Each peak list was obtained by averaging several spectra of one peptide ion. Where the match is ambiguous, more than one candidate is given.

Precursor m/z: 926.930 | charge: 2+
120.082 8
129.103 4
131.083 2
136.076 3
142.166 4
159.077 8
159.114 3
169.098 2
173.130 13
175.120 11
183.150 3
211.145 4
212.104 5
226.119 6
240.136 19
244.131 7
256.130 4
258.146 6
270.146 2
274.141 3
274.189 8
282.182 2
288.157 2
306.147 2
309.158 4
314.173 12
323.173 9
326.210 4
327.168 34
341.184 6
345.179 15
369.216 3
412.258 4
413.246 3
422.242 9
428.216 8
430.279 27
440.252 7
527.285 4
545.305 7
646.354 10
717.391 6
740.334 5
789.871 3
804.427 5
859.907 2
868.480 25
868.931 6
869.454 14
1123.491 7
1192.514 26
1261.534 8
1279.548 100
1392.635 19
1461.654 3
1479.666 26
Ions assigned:
m/z 175.120: y1 +R
m/z 274.189: y2 +V
m/z 430.279: y4 +GV
m/z 646.354: y6 +TD
m/z 717.391: y7 +A
m/z 804.427: y8 +S
m/z 159.077: b2 +AS
m/z 258.146: b3 +V
m/z 345.179: b4 +S
m/z 240.136: b3-H2O
m/z 327.168: b4-H2O
m/z 440.252: b5-H2O
m/z 527.285: b6-H2O
m/z 131.083: a2
m/z 256.130: int SVS-H2O
m/z 270.146: int SIS-H2O
m/z 274.141: int SVS
m/z 288.157: int SIS
Putative peptide: ASVSISC[Carbamidomethyl]PSC[Carbamidomethyl]SATDGVVR
Estimated probability: 0.99
Could also be: nothing close
Modified residues: carbamidomethylation on C7 and carbamidomethylation on C10
Chemical formula: C73H125N23O29S2
Theoretical neutral mass: 1851.8455 Da
Matched intensity: 32%
Bonds covered: 9 of 17

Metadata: The sample is from Escherichia coli. Spectra were acquired by HCD fragmentation.